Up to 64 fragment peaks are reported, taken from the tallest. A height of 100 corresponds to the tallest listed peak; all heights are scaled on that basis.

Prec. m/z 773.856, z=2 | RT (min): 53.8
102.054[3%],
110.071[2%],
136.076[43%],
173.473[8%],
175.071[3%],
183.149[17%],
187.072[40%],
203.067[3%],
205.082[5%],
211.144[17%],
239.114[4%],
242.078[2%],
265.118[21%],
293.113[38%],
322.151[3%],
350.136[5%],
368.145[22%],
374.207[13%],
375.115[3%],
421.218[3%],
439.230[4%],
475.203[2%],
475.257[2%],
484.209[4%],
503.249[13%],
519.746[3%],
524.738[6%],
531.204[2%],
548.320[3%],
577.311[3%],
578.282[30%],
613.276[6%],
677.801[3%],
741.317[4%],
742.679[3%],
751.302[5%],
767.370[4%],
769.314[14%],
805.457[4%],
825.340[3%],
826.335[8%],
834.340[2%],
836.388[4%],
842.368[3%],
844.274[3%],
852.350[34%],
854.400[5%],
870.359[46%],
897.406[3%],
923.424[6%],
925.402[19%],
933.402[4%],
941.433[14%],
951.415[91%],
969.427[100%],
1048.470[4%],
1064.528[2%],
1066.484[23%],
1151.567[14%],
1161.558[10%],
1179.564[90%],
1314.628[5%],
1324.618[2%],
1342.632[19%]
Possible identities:
  DSGDGVTHTVPIYEG, probability 99%
Calculated monoisotopic mass: 1545.6947 Da
Matched intensity: 87%
Bonds covered: 9 of 14
Neutral mass: 1545.697 Da
What each peak is: {"205.082": "y2", "368.145": "y3", "578.282": "y5", "203.067": "b2", "375.115": "b4", "531.204": "b6", "769.314": "b8", "870.359": "b9", "969.427": "b10", "1066.484": "b11", "1179.564": "b12", "1342.632": "b13", "187.072": "y2-H2O", "350.136": "y3-H2O", "242.078": "b3-H2O", "751.302": "b8-H2O", "852.350": "b9-H2O", "951.415": "b10-H2O", "1048.470": "b11-H2O", "524.738": "b11-H2O^2+", "1161.558": "b12-H2O", "1324.618": "b13-H2O", "175.071": "a2", "741.317": "a8", "842.368": "a9", "941.433": "a10", "1151.567": "a12", "1314.628": "a13", "183.149": "int. PI-CO", "211.144": "int. PI", "239.114": "int. TH", "265.118": "int. YE-CO", "293.113": "int. YE", "374.207": "int. PIY", "439.230": "int. VTHT", "503.249": "int. PIYE", "102.054": "imm E", "110.071": "imm H", "136.076": "imm Y"}

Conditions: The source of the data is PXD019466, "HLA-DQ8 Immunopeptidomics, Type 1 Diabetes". This one is from Homo sapiens. Cells lysed, HLA-DQ purified with anti-DQ antibody (SPV-L3), peptides eluted with acetic acid, RP-HPLC fractionated, concatenated fractions analysed by nanoLC on Orbitrap Fusion, data-dependent acquisition. Experimental condition: material: B lymphoblastoid cells (EBV-transformed), HLA-DQ8 immunopurified peptides; extract: anti-HLA-DQ immunoaffinity, acid elution. These are peptides measured without any protease digest. Tandem mass spectra were obtained on Orbitrap Fusion.